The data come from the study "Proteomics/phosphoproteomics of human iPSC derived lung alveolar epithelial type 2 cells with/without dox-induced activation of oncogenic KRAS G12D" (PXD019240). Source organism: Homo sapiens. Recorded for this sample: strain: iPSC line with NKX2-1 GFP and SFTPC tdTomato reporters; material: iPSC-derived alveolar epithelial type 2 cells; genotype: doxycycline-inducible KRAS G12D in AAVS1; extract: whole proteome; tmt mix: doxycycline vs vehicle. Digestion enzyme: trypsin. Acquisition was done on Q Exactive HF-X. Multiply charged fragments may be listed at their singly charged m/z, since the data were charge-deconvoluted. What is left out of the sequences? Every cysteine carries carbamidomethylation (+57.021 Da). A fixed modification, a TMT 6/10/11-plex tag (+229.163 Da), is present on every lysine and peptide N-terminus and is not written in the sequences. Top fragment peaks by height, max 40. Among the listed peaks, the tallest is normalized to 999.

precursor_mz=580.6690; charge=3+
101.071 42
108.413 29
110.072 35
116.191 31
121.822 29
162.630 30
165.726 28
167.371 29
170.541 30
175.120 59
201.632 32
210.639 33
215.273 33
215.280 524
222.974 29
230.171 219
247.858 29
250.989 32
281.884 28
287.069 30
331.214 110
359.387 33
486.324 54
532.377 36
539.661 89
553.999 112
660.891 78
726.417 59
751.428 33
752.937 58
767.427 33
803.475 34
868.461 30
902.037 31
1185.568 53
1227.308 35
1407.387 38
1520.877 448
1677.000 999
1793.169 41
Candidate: TM(+15.99)KEDEKR (prob. 0.90)
Mods: oxidation on M2 | Formula: C65[13C]12H133N16[15N]3O23S | Monoisotopic mass: 1738.9856 Da | Matched intensity: 11% | Bonds covered: 3 of 7 | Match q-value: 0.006 | From protein: Apoptosis-inducing factor 1, mitochondrial (AIFM1, O95831) | Taxon: Homo sapiens
What each peak is:
- y1+, 175.120
- cleaved tag, 230.171
- b1+, 331.214
- y2+, 532.377